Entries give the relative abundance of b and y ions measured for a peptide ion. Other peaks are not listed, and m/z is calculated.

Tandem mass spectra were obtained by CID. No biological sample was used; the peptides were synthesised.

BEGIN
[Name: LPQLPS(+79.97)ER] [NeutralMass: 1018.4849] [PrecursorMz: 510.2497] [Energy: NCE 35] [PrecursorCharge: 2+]
(175.119 9) y1
(211.144 11) b2
(284.610 13) y4++
(304.162 29) y2
(339.203 22) b3
(341.152 1) y5++
(405.181 100) y6++
(452.287 88) b4
(453.708 67) y7++
(471.160 24) y3
(549.340 2) b5
(568.213 44) y4
(681.297 14) y5
(716.338 6) b6
(809.355 6) y6
(845.380 3) b7
(906.408 1) y7
END

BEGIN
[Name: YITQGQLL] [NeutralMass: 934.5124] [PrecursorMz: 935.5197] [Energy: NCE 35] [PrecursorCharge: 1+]
(277.155 2) b2
(373.245 2) y3
(430.266 2) y4
(506.261 11) b4
(558.325 18) y5
(563.282 9) b5
(659.372 48) y6
(691.341 43) b6
(772.456 2) y7
(804.425 100) b7
END

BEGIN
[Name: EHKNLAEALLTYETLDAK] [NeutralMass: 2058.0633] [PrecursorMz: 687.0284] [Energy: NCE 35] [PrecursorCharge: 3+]
(218.150 6) y2
(267.109 2) b2
(311.669 3) b5++
(333.177 24) y3
(338.679 2) y6++
(347.188 4) b6++
(395.204 2) b3
(411.709 3) b7++
(420.211 1) y7++
(446.261 23) y4
(447.227 8) b8++
(470.735 24) y8++
(503.769 27) b9++
(509.247 4) b4
(527.277 21) y9++
(547.309 27) y5
(560.311 100) b10++
(610.835 54) b11++
(619.337 7) y11++
(622.331 13) b5
(676.351 48) y6
(719.377 5) y13++
(756.888 18) b13++
(775.919 8) y14++
(807.412 51) b14++
(822.410 9) b7
(832.941 5) y15++
(839.415 58) y7
(863.954 74) b15++
(893.448 9) b8
(896.988 4) y16++
(921.468 18) b16++
(940.462 72) y8
(956.986 19) b17++
(965.518 25) y17++
(1006.532 6) b9
(1053.546 19) y9
(1119.616 3) b10
(1166.630 2) y10
(1220.663 1) b11
END

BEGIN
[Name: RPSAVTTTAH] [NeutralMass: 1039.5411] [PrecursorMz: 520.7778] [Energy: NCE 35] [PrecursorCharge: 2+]
(156.077 20) y1
(227.114 5) y2
(328.162 8) y3
(407.725 2) b8++
(412.230 2) b4
(429.209 3) y4
(443.243 26) b9++
(511.299 51) b5
(530.257 6) y5
(612.346 3) b6
(713.394 5) b7
(787.394 2) y8
(814.442 18) b8
(884.447 6) y9
(885.479 100) b9
END